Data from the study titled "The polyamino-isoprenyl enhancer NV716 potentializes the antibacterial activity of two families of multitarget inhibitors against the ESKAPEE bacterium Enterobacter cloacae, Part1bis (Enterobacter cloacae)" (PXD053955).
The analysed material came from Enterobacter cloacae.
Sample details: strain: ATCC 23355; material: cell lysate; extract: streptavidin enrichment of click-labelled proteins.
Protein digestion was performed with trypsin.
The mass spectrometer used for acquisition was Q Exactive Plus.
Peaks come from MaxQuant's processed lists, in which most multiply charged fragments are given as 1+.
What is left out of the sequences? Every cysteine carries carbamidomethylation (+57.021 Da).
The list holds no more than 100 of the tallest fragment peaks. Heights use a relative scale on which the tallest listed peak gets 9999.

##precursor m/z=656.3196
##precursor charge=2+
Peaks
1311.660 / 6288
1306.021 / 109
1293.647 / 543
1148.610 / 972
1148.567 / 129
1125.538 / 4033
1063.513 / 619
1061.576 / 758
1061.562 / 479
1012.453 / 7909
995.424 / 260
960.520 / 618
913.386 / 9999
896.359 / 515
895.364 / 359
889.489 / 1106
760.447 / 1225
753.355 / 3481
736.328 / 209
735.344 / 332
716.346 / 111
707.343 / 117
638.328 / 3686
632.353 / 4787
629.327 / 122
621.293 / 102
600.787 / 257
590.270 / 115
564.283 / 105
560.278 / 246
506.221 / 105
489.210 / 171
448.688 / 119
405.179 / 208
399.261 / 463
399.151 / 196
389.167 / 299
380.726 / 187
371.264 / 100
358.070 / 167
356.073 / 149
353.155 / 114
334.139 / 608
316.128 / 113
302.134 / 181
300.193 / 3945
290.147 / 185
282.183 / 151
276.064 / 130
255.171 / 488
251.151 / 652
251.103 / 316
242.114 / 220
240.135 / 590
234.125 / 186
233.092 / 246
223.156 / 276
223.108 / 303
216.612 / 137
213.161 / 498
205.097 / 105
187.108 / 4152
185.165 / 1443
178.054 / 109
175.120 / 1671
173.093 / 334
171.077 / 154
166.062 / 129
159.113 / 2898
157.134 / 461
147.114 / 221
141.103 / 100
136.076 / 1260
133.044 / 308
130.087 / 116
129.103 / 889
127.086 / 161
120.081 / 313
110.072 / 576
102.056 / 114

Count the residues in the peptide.
It has 11 residues.

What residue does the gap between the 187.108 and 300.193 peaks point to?
Between the peaks lies a gap of 113.085, matching leucine or isoleucine (L/I), for which the residue mass is 113.084.

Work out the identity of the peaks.
y1 175.120 | y2 290.147 | y5 638.328 | y6 753.355 | y7 913.386 | y8 1012.453 | y9 1125.538 | b2 187.108 | b3 300.193 | b4 399.261 | y4-NH3 564.283 | y6-H2O 735.344 | y6-NH3 736.328 | y7-NH3 896.359 | y7-NH3++ 448.688 | y8-NH3 995.424 | b3-H2O 282.183 | a2 159.113 | a4 371.264 | int. VI-CO 185.165 | int. VI 213.161 | int. CN(deam) 276.064 | C(cam) immonium 133.044 | Y immonium 136.076

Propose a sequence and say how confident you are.
SVIVCN(deam)GYKDR (prob. 99%)